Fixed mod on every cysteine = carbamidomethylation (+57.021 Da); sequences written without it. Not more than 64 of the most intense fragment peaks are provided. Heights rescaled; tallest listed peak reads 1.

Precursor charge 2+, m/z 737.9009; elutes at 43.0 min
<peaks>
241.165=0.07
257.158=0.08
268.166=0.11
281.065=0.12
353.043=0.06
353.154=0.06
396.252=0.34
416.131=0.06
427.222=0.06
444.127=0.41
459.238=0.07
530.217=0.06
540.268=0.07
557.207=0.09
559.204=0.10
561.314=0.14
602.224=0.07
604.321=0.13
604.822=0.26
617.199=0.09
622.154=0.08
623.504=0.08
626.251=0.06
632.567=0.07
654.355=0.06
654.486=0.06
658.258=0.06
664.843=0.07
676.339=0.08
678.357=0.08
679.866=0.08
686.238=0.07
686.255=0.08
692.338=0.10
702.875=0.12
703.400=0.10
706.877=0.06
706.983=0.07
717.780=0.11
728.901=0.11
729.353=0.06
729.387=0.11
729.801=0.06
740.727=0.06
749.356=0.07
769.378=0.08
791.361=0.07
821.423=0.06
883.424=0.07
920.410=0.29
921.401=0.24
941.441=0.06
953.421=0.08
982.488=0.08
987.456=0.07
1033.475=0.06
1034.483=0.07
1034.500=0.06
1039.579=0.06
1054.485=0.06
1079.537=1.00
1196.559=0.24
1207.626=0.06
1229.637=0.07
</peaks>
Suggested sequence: APVKPVNFVSSSSR (good)
Precursor error: -4.6 ppm; Peptide ends: one end was not made by the enzyme; Residues whose order the peaks leave open: A1-V3, F8-S10, S11-R14
Fragment annotation: 1079.537: y10, 396.252: b4, 604.321: y11^2, 268.166: b3, 729.387: precursor-NH3^2, 728.901: precursor-H2O^2, 769.378: y7, 982.488: y9, 540.268: y10^2, 883.424: y8, 1207.626: y11, 1039.579: b10

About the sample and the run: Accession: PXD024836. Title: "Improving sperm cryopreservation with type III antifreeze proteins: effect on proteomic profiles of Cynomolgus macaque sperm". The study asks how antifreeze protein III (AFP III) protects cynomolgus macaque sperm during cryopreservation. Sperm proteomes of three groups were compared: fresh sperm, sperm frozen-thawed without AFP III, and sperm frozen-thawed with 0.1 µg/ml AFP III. Sample details: organism: Macaca fascicularis; material: sperm. Proteolysis was carried out with trypsin. What were the spectra measured on? timsTOF Pro.